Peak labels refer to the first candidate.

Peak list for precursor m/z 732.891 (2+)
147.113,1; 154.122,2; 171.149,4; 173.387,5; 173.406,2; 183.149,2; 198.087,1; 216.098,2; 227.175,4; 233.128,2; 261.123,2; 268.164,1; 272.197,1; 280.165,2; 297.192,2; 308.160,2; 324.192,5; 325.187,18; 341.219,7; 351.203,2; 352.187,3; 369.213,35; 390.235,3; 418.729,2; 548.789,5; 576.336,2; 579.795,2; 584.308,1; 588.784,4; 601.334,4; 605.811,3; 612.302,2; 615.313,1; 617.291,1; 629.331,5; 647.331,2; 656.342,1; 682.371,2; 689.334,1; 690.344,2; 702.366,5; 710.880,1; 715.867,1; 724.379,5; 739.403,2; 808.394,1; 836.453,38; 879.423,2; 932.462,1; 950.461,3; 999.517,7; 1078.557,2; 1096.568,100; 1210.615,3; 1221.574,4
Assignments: no assignments
Top candidate: no reliable match
Neutral mass: 1463.767 Da

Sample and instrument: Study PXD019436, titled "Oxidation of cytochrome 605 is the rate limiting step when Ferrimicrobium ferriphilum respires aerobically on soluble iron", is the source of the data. The sample originates from Ferrimicrobium acidiphilum DSM 19497. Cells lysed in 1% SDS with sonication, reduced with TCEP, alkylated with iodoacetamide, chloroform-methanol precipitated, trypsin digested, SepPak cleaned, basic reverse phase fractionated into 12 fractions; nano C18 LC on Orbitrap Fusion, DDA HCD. Recorded for this sample: run type: fraction series; strain: DSM 19497; material: cells; fraction: basic reverse phase fraction 07. The protein sample was treated with trypsin for digestion. Spectra were acquired by HCD fragmentation; the instrument was Orbitrap Fusion.